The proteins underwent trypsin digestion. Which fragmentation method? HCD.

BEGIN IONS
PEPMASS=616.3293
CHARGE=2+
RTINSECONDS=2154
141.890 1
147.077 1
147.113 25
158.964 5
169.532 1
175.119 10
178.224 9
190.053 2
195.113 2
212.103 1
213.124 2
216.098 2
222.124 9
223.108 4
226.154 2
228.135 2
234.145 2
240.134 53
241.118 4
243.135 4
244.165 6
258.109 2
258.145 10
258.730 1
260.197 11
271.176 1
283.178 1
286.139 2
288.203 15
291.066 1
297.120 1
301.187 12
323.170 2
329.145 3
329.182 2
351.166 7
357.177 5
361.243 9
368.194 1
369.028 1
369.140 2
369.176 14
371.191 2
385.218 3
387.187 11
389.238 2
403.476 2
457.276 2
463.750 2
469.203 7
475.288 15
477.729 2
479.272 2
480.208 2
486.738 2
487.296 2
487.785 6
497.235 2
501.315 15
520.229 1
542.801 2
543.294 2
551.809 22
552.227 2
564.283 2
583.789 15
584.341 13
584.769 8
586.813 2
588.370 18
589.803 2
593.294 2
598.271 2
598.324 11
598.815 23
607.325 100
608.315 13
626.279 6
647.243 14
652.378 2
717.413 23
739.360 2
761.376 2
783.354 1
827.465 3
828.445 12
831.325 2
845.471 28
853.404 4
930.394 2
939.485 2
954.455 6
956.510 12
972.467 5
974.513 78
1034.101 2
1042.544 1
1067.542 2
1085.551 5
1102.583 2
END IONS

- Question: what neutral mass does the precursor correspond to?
  1230.644 Da, obtained as 2 × (m/z − 1.00728).

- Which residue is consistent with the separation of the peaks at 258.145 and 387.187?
  For a gap of 129.042, the match is glutamate (E), with residue mass 129.043.

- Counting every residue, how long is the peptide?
  Residues: 10.

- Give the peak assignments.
  147.113 = y1 | 216.098 = NT internal | 228.135 = LN internal | 240.134 = b2-H2O | 241.118 = b2-NH3 | 243.135 = EL internal | 258.109 = EQ internal | 258.145 = b2 | 260.197 = y2 | 329.182 = LNT internal | 357.177 = ELN internal | 361.243 = y3 | 369.176 = b3-H2O | 371.191 = QEL internal | 387.187 = b3 | 457.276 = y4-H2O | 475.288 = y4 | 477.729 = b8-H2O^2+ | 486.738 = b8^2+ | 497.235 = b4-H2O | 542.801 = y9-H2O^2+ | 543.294 = y9-NH3^2+ | 551.809 = y9^2+ | 588.370 = y5 | 607.325 = precursor-H2O^2+ | 626.279 = b5-H2O | 717.413 = y6 | 739.360 = b6-H2O | 827.465 = y7-H2O | 828.445 = y7-NH3 | 845.471 = y7 | 853.404 = b7-H2O | 954.455 = b8-H2O | 956.510 = y8-H2O | 972.467 = b8 | 974.513 = y8 | 1067.542 = b9-H2O | 1085.551 = b9

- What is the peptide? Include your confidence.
  EKEQELNTLK
Conf.: 0.99

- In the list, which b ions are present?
  b2, b3, b8 and b9.

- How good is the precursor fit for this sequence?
  The calculated m/z equals 616.3301; accordingly, the error equals -1.2 ppm.

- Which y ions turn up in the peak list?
  y1, y2, y3, y4, y5, y6, y7, y8 and y9.

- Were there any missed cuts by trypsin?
  1, located after K2.